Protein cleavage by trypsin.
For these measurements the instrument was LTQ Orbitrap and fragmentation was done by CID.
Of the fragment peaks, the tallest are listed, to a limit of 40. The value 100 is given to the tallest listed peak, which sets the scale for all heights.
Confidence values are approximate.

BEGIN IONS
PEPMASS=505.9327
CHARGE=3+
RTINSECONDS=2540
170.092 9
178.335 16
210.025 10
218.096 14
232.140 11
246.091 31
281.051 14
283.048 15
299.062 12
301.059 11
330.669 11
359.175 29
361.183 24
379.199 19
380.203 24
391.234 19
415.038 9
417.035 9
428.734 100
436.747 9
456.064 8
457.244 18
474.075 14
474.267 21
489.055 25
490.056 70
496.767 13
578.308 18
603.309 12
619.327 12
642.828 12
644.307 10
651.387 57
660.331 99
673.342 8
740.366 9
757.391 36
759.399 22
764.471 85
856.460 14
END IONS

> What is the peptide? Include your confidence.
VAEVMNIVGEIEGR
Confidence: 99%

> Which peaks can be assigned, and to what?
232.14 (y2) | 361.18 (y3) | 474.27 (y4) | 603.31 (y5) | 660.33 (y6) | 330.67 (y6^2) | 759.40 (y7) | 380.20 (y7^2) | 436.75 (y8^2) | 673.34 (y12^2) | 644.31 (b6) | 757.39 (b7) | 856.46 (b8) | 457.24 (y4-17) | 740.37 (b7-17) | 359.18 (MNI internal)

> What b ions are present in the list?
b6, b7 and b8.

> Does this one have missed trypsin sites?
None.

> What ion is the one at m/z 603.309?
Identity of m/z 603.309: y5 - the last 5 residues (EIEGR), charge 1+.

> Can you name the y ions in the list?
y2, y3, y4, y5, y6, y7, y8 and y12.